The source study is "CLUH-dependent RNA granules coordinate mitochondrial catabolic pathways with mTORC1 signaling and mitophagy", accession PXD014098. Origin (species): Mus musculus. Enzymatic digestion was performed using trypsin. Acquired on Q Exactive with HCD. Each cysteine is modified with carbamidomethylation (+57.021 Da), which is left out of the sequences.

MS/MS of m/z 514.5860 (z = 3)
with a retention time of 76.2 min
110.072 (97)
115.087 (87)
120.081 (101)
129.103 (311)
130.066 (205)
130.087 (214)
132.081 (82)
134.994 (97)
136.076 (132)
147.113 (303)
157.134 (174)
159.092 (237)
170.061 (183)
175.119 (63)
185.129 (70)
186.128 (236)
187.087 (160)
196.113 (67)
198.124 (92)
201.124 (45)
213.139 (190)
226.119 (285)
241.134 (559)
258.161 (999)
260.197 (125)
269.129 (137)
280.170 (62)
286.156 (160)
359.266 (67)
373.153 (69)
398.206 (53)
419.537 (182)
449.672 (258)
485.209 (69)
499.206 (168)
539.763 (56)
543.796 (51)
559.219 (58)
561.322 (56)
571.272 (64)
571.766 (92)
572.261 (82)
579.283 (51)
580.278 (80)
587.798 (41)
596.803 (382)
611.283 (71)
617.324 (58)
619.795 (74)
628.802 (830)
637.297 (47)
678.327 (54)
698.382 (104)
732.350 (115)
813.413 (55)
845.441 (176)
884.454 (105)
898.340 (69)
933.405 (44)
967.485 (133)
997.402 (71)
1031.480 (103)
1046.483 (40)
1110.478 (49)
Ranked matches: {"WVPQM[+15.9949]ADHSDVLK": "secure"}
Modifications: oxidation on M5; Elemental formula: C68H104N18O21S; Precursor mass error: +1.1 ppm; Intensity explained: 56%; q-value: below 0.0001; From protein: Hydroxymethylglutaryl-CoA lyase, mitochondrial (Hmgcl, P38060); Protein's organism: Mus musculus; Residues whose order the peaks leave open: S9-D10
Ions assigned: 110.072 imm H; 129.103 y1-H2O; 130.087 y1-NH3; 147.113 y1; 159.092 imm W; 198.124 internal PQ-CO; 226.119 internal PQ; 258.161 a2; 260.197 y2; 286.156 b2; 359.266 y3; 373.153 internal PQM[+15.9949]; 398.206 y7-H2O++; 419.537 y11+++; 559.219 internal PQM[+15.9949]AD; 561.322 y5; 571.272 y10-H2O++; 571.766 y10-NH3++; 580.278 y10++; 596.803 y11-CH4SO++; 619.795 y11-H2O++; 628.802 y11++; 678.327 y12++; 698.382 y6; 813.413 y7; 884.454 y8; 967.485 y9-CH4SO; 1031.480 y9